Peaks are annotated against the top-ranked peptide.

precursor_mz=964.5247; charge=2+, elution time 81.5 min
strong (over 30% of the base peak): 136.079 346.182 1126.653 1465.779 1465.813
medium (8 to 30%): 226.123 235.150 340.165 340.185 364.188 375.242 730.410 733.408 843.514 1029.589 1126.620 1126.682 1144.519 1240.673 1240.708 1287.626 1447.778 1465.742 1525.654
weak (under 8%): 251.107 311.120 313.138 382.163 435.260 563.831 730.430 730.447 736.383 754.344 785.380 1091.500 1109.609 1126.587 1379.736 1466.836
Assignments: [(375.242, "y3"), (730.430, "y6"), (843.514, "y7"), (1029.589, "y8"), (1126.653, "y9"), (563.831, "y9++"), (1240.673, "y10"), (1465.779, "y12"), (733.408, "y12++"), (364.188, "b3"), (1109.609, "y9-NH3"), (1447.778, "y12-H2O"), (346.182, "b3-H2O"), (785.380, "b7-NH3"), (226.123, "internal-PQ"), (251.107, "internal-SY"), (340.165, "internal-PQN"), (736.383, "internal-PQNPWL"), (136.079, "Imm-Y")]
Candidates, best first: {"ISYVPQNPWLQNLSLR": "firm, 99%"}
Modified residues: none; Elemental formula: C89H138N24O24; Calculated mass: 1927.0316 Da; Mass error: +1.7 ppm; Matched intensity: 55%; Backbone bonds with an ion: 8 of 15; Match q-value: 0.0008

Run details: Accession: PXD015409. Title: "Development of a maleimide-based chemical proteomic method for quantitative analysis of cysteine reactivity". Biological source: Chlamydomonas reinhardtii. Digestion enzyme: trypsin. Which instrument? TripleTOF 5600.